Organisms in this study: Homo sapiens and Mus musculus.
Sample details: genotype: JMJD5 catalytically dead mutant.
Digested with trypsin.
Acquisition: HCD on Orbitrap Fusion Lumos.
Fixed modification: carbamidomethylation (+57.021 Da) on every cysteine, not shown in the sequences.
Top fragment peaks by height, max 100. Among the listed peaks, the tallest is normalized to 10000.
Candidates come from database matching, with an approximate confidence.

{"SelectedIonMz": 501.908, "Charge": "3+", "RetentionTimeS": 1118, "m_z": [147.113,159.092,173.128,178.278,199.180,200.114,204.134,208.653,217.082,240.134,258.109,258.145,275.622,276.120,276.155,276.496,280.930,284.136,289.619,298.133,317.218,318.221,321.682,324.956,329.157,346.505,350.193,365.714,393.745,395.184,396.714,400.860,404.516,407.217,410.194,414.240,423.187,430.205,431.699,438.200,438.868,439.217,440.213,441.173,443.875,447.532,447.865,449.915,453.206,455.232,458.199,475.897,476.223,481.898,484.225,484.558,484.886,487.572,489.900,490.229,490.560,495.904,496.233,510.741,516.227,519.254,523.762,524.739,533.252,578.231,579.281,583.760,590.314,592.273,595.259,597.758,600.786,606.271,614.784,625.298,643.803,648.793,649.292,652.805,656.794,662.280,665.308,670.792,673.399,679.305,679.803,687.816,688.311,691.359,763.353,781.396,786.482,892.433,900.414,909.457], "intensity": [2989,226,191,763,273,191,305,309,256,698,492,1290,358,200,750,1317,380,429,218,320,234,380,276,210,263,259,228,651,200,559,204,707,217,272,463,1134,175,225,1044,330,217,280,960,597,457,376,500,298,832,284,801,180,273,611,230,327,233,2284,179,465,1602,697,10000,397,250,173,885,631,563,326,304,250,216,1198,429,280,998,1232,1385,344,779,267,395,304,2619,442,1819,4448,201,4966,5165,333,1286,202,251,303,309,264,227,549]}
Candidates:
* [Carbamyl]-REEHQRWYEK (more likely than not, 80%)
Peak identities:
m/z 147.113: y1
m/z 159.092: immonium W
m/z 200.114: b1
m/z 258.145: y2-H2O
m/z 276.155: y2
m/z 289.619: b4-NH3^2
m/z 298.133: b4^2
m/z 329.157: b2
m/z 430.205: a3
m/z 431.699: b6-NH3^2
m/z 439.217: y3
m/z 440.213: b6^2
m/z 441.173: b3-NH3
m/z 455.232: y6^2
m/z 458.199: b3
m/z 495.904: parent-H2O^3
m/z 496.233: parent-NH3^3
m/z 523.762: y7^2
m/z 524.739: b7-NH3^2
m/z 533.252: b7^2
m/z 578.231: b4-NH3
m/z 579.281: y8-H2O^2
m/z 595.259: b4
m/z 606.271: b8-NH3^2
m/z 614.784: b8^2
m/z 625.298: y4
m/z 643.803: y9-H2O^2
m/z 652.805: y9^2
m/z 670.792: b9-NH3^2
m/z 679.305: b9^2
m/z 679.803: b9^2 isotope
m/z 781.396: y5
m/z 892.433: y6-NH3
m/z 909.457: y6